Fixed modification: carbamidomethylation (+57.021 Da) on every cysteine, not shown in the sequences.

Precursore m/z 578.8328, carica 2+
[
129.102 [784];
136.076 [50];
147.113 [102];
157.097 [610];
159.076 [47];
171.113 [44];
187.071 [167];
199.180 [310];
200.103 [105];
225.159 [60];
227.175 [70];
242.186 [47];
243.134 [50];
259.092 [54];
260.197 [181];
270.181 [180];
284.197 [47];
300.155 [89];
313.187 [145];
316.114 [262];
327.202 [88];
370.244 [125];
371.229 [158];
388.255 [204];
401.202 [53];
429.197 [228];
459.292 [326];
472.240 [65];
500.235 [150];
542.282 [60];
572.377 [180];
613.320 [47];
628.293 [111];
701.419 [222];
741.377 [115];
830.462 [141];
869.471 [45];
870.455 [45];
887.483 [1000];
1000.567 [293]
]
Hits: {"[+43.0058]-LIGEELAQLK": "very high"}
Modified residues: carbamylation on the N-terminus; Calculated mass: 1155.6499 Da; Error: +1.0 ppm; Backbone bonds with an ion: 9 of 9; Protein match: Ataxin-3 (ATXN3, P54252); Residues: 191-200; Organism: Homo sapiens; Neutral mass: 1155.651 Da; Residues whose order the peaks leave open: none
Peak annotations: a_1 (129.102), y_1 (147.113), b_1 (157.097), internal-GE-CO (159.076), internal-IG (171.113), internal-GE (187.071), internal-AQ (200.103), a_2 (242.186), internal-EL (243.134), internal-EE (259.092), y_2 (260.197), b_2 (270.181), internal-IGE (300.155), internal-LAQ (313.187), internal-GEE (316.114), b_3 (327.202), y_3-H2O (370.244), y_3-NH3 (371.229), y_3 (388.255), internal-IGEE (429.197), y_4 (459.292), y_5 (572.377), y_6 (701.419), y_7 (830.462), y_8-H2O (869.471), y_8-NH3 (870.455), y_8 (887.483), y_9 (1000.567)

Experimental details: The sample under study is from Homo sapiens. Sample details: clinical group: histologically normal; time: adult; material: monocytes; extract: basic reversed-phase peptide fractionation; method: basic reversed-phase fractionation, LTQ Orbitrap Elite; fraction: 12. The peptides come from proteins digested with trypsin. The fragments were produced by HCD.